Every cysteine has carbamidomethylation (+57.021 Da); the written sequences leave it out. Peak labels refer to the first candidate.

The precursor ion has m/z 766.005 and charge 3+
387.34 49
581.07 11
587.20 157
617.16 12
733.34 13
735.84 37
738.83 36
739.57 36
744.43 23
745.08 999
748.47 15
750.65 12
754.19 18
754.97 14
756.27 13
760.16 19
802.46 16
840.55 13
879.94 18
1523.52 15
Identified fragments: b17 at 1523.52, y18-H2O^2 at 744.43, y20^3 or b19-H2O^3 at 587.20
Putative IDs:
  M[+15.9949]TSSDRPGAGGSSGGSDRPGGSGSR (confidence 60%)
Precursor neutral mass: 2294.993 Da

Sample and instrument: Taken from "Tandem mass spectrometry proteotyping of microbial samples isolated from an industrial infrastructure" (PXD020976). Digestion of the proteins employed trypsin. Instrument = LTQ Orbitrap. Expect fragment mass errors of up to 0.5 m/z.